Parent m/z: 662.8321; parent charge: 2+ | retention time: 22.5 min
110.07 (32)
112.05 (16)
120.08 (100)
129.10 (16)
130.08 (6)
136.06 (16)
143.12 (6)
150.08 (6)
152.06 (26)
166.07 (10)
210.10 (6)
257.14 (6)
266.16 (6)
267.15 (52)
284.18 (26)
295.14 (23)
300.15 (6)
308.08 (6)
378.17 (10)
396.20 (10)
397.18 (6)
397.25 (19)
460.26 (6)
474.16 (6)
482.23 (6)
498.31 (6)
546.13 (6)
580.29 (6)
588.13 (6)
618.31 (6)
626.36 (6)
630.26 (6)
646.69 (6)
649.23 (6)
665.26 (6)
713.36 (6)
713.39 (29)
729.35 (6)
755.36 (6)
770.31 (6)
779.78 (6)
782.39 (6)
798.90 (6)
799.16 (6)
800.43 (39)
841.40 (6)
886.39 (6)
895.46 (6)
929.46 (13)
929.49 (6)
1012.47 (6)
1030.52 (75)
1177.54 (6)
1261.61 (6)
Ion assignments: imm(H) 110.07, imm(F) 120.08, y1-H2O 129.10, a2 267.15, b2 295.14, int FTE 378.17, b3 396.20, y3 397.25, y4 498.31, y11-H2O++ 580.29, y6 626.36, y7 713.39, y8 800.43, y9 929.46, y10 1030.52
Sequence: FFTESSGATLHK [confident]
Mods: none
Theoretical neutral mass: 1323.6459 Da
Precursor error: +2.8 ppm
Explained intensity: 58%
Backbone bonds with an ion: 7 of 11
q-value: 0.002
Order taken from the database: G7-A8, L10-K12

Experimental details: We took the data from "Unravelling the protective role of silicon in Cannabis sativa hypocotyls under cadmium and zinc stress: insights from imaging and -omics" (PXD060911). Sample organism: Cannabis sativa. The study asks how cadmium and zinc stress affect bast fibre formation in young hemp hypocotyls, and whether silicon protects against them. Plants were grown as control, silicon alone, cadmium, cadmium plus silicon, zinc, and zinc plus silicon, with 4 biological replicates each. Hypocotyl cell wall proteins were extracted in fractions and analysed by proteomics alongside microscopy. Experimental condition: material: hypocotyl; treatment: control. Cleaved with trypsin. Instrument: TripleTOF 6600; fragmentation: CID.